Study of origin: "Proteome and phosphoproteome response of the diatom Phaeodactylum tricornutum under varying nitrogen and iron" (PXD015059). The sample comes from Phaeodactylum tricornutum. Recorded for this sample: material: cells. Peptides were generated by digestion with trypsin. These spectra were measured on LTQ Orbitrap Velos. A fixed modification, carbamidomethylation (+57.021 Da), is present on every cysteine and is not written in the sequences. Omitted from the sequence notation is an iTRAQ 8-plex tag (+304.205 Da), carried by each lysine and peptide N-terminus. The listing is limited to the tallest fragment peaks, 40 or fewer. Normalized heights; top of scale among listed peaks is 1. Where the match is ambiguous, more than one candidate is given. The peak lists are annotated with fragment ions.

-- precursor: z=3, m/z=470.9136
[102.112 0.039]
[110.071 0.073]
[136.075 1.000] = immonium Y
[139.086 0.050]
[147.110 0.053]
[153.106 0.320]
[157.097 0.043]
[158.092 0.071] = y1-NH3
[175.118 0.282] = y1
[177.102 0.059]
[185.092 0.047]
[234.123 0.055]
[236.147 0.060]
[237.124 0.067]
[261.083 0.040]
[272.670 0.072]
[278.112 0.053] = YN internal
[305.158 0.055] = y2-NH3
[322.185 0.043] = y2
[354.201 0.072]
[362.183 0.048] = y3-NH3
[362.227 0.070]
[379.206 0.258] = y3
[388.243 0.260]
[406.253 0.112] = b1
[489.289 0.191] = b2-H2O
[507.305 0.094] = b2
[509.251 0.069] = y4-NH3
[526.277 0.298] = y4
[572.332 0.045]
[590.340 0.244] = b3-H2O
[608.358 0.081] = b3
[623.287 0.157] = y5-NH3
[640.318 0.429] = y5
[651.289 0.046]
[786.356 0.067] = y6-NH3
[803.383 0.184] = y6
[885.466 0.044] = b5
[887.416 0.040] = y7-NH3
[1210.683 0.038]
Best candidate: TTTYNFGFR
Confidence in the match: 0.99
Molecular formula: C58[13C]7H95N16[15N]O18
Monoisotopic mass: 1409.7246 Da
Matched intensity: 72%
Bond coverage: 8 of 8
Protein match: Uncharacterized protein (PTTT1_LOCUS31259, A0A8J9SQ49)
Stretches of unproven order: none